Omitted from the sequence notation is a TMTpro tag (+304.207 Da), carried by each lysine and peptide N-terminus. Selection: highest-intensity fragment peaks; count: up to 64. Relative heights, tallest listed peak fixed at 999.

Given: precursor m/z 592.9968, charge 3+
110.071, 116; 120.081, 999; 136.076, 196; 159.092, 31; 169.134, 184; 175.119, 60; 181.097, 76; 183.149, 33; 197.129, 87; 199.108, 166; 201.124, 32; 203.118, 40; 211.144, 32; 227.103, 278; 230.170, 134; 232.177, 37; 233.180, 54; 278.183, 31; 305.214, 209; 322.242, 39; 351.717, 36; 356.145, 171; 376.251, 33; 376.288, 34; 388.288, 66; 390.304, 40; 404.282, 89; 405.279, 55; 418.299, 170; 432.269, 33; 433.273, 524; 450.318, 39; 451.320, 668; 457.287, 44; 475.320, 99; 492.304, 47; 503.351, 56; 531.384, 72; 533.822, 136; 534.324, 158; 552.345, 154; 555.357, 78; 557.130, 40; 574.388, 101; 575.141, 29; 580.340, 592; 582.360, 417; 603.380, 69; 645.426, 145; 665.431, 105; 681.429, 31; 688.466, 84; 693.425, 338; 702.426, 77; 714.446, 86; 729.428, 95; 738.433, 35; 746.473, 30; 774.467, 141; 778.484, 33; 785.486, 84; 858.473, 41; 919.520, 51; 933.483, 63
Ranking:
1. QFLPEEFMK (confidence 0.99)
Elemental formula: C71[13C]14H131N13[15N]4O21S
Theoretical neutral mass: 1775.9777 Da
Error: -5.1 ppm
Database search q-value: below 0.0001
Residues whose order the peaks leave open: P4-E5
Explained peaks:
- F immonium, 120.081
- y1, 451.320
- b2, 580.340
- b1, 433.273
- y2, 582.360
- b3, 693.425
- int PE, 227.103
- intact tag, 305.214
- int PEE, 356.145
- int PE-CO, 199.108
- a2, 552.345
- a3, 665.431
- y3, 729.428
- a1, 405.279
- b5, 919.520
- y4, 858.473
- int LP-CO, 183.149
- int LP, 211.144

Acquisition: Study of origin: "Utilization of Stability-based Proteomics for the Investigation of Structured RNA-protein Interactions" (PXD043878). The sample was sourced from Homo sapiens. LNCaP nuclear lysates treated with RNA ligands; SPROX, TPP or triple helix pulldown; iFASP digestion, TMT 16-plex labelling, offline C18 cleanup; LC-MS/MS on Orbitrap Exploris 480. Conditions of this sample: strain: LNCaP; material: nuclear lysate. The proteins underwent trypsin digestion. The measurements used Orbitrap Exploris 480 as the mass spectrometer and HCD for fragmentation.